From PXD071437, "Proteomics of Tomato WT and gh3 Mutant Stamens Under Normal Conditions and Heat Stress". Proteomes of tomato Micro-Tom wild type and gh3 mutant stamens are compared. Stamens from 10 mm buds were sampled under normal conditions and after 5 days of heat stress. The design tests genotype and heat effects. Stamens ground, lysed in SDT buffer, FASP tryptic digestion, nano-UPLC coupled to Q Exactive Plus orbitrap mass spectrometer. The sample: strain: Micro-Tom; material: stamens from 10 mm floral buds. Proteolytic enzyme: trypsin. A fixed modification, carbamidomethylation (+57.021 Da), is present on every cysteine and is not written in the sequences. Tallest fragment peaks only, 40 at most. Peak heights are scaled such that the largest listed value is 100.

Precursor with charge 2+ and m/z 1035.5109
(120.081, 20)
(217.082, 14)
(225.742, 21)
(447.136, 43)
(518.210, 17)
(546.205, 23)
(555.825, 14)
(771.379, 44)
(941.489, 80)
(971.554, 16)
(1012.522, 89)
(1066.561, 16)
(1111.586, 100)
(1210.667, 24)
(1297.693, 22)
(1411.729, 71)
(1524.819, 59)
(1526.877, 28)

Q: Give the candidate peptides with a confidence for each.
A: DTDDVINSVVAGLGTGAFYR
Confidence: secure

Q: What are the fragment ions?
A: y11+ (1111.59); y10+ (1012.52); y9+ (941.49); y14+ (1411.73); y15+ (1524.82); y7+ (771.38); b4+ (447.14); y12+ (1210.67); b5+ (546.21); y13+ (1297.69); imm(F) (120.08); a5+ (518.21); b2+ (217.08)

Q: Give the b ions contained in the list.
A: b2, b4 and b5.

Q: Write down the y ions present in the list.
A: y7, y9, y10, y11, y12, y13, y14 and y15.